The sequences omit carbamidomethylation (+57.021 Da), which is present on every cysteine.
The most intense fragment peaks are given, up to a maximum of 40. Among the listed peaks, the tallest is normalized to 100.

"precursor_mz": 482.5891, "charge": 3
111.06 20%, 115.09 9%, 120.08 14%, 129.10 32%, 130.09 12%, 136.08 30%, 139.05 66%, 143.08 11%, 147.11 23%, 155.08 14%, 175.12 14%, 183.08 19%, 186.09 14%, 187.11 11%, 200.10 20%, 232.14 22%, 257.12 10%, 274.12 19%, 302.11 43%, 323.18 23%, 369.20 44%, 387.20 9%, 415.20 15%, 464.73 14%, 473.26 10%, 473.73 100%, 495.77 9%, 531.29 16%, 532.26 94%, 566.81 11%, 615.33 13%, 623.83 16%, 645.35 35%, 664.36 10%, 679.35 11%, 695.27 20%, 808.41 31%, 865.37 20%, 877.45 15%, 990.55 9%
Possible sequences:
1. AQNAALAGRPYADK [90%]
Modified residues: none
Elemental formula: C62H100N20O20
Theoretical neutral mass: 1444.7423 Da
Precursor error: +2.2 ppm
Share of listed intensity explained: 25%
Protein: ATP synthase gamma chain (atpG, A0ABT6TTS4)
Position in protein: 36-49
Assignments:
129.10: y1-18
136.08: immonium Y
147.11: y1
200.10: b2
183.08: b2-17
531.29: y10(2+)
623.83: y12(2+)
877.45: y8
130.09: y1-17
679.35: b8-18
566.81: y11(2+)
257.12: internal NAA
495.77: y9(2+)
990.55: y9

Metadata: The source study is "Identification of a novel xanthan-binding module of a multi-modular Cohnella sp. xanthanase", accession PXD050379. The material is from Cohnella sp. Cleaved with trypsin. Instrument and fragmentation method: Q Exactive HF, HCD.